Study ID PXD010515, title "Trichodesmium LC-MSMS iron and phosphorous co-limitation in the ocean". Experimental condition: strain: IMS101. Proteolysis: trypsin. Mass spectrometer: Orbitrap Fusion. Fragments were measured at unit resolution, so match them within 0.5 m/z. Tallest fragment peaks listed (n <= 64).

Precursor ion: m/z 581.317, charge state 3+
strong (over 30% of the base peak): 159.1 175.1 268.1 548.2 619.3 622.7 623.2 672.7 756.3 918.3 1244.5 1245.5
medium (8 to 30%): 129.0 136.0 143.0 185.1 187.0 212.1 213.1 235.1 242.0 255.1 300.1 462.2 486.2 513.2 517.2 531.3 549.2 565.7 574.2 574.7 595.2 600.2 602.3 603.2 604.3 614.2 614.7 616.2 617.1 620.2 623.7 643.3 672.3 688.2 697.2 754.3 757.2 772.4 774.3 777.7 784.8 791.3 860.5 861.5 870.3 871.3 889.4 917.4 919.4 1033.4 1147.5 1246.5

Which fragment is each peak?
136.0 (Y immonium), 159.1 (a(2)), 175.1 (y(1)), 187.0 (b(2)), 268.1 (b(3)-H2O), 517.2 (y(8)++), 531.3 (y(4)-NH3), 548.2 (y(4)), 549.2 (y(4) M+1), 574.7 (y(9)++), 602.3 (y(5)-NH3), 619.3 (y(5)), 620.2 (y(5) M+1), 623.2 (y(10)++), 672.7 (y(11)++), 756.3 (y(6)), 757.2 (y(6) M+1), 784.8 (b(14)++), 870.3 (y(7)), 1033.4 (y(8)), 1147.5 (y(9)), 1244.5 (y(10)), 1245.5 (y(10) M+1)

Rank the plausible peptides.
VSVIVPNYNHAPYLR (99%)

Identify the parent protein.
Glycosyl transferase, family 2 (Tery_3238, Q10ZH1), residues 425 to 439.